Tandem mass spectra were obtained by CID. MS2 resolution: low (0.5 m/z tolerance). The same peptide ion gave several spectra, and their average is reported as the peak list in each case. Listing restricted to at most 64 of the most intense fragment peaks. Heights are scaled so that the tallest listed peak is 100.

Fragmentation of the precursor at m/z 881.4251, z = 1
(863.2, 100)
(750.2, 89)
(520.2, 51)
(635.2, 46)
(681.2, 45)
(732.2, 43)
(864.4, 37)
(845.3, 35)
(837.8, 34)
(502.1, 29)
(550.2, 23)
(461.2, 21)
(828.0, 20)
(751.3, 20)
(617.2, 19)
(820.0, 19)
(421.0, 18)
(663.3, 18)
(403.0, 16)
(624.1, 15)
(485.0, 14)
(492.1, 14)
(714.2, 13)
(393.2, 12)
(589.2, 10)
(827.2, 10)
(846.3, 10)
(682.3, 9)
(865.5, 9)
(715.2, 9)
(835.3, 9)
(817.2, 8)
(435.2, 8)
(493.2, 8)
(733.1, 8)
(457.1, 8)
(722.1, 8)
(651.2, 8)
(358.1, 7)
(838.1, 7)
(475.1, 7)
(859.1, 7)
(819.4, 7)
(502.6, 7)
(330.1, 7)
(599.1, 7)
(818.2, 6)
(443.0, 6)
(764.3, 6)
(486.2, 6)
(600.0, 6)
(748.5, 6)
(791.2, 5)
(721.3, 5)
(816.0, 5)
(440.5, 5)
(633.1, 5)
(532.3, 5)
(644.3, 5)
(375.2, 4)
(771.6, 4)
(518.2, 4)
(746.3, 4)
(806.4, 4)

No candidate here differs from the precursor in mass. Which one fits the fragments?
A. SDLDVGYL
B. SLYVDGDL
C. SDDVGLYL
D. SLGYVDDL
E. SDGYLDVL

Answer D: SLGYVDDL. Compare the matched b and y ions: 1 for A, 4 for B, 1 for C, 7 for D and 2 for E.

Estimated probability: 0.99
Identified fragments: 393.2 [a4], 461.2 [y4], 492.1 [a5], 502.1 [b5-H2O], 520.2 [b5], 617.2 [b6-H2O], 624.1 [y5], 635.2 [b6], 663.3 [y6-H2O], 681.2 [y6], 682.3 [y6 M+1], 732.2 [b7-H2O], 733.1 [b7-H2O M+1], 750.2 [b7], 751.3 [b7 M+1], 863.2 [prec-H2O]